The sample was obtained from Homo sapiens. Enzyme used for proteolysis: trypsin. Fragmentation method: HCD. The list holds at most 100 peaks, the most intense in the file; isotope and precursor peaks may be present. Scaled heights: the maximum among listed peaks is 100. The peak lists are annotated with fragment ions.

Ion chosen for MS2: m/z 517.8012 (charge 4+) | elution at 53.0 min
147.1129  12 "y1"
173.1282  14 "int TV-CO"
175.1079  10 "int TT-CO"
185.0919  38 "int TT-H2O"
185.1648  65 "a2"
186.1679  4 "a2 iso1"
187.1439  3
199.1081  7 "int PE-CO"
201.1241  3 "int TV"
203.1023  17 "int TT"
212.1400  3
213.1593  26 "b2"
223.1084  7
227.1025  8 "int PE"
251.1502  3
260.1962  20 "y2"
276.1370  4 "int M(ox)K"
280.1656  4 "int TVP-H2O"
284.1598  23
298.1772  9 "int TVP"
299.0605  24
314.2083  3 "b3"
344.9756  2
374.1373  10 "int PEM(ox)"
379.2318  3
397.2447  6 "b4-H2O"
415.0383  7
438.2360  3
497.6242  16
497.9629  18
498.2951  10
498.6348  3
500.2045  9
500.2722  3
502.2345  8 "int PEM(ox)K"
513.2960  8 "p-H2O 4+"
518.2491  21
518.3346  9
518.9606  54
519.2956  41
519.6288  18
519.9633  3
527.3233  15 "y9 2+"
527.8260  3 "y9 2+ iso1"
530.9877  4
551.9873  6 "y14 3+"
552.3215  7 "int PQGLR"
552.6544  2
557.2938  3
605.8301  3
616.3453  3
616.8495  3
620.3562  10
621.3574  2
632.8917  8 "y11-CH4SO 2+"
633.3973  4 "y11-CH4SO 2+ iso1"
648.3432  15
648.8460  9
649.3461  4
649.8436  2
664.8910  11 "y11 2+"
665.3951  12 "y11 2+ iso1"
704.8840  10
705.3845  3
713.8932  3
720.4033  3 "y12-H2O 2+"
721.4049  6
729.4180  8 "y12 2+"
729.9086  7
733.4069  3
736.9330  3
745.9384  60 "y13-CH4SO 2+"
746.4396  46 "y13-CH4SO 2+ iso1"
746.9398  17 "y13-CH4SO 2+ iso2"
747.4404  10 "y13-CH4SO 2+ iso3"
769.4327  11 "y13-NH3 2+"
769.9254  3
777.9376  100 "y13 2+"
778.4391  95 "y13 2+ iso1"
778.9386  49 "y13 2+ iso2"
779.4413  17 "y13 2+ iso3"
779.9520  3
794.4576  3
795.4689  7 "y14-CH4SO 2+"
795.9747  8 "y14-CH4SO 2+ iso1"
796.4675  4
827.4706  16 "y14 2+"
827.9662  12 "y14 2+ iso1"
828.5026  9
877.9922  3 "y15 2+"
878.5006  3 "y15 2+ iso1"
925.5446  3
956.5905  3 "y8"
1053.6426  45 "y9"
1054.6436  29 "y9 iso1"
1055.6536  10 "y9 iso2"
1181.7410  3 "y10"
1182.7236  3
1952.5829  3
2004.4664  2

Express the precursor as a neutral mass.
The calculation (m/z − 1.00728) × 4 returns 2067.176 Da.

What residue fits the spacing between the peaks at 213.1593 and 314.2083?
The gap amounts to 101.0490; the matching residue is threonine (T) at residue mass 101.0477.

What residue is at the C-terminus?
Lysine, i.e. K.

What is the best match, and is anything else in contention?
{"VLTTVPEM(ox)KPQGLRIEIK": "99%"}